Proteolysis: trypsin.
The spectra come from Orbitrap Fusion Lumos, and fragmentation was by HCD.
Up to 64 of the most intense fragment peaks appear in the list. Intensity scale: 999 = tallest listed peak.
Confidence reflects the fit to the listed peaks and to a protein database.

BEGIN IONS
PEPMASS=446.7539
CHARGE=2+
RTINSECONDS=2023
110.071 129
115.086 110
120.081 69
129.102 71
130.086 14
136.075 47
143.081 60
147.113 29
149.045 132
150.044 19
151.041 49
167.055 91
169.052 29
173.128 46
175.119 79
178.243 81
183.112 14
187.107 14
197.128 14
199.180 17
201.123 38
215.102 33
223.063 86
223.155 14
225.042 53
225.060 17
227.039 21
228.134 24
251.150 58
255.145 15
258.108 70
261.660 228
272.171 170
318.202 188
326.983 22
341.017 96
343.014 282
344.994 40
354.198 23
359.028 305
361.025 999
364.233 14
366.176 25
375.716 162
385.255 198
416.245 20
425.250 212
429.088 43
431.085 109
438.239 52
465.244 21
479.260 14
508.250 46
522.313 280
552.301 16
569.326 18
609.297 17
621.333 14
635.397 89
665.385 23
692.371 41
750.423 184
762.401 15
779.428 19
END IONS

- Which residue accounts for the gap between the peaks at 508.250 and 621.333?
  Measured gap 113.083 versus residue mass 113.084: a match to leucine or isoleucine (L/I).

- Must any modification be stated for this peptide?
  Yes, the peptide bears carbamylation on the N-terminus.

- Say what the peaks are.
  y1 +R = 175.119, y2 +P = 272.171, y3 +L = 385.255, y4 +H = 522.313, y4 2+ = 261.660, y5 +L = 635.397, y5 2+ = 318.202, y6 +D = 750.423, y6 2+ = 375.716, b1 +[+43.0058]-V = 143.081, b2 +D = 258.108, b4 +LH = 508.250, b5 +L = 621.333, y2-NH3 = 255.145, a1 = 115.086, precursor-NH3 2+ = 438.239, int. LHL = 364.233, int. DLH = 366.176, int. DLHL = 479.260, imm(H) = 110.071

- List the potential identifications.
  [+43.0058]-VDLHLPR - 0.85; or something else - 0.15

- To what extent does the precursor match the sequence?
  Theoretical m/z 446.7536; mass error +0.7 ppm.

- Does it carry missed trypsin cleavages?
  None present.

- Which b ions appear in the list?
  b1, b2, b4 and b5.

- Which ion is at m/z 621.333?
  It is b5 at m/z 621.333: the first 5 residues (VDLHL), charge 1+.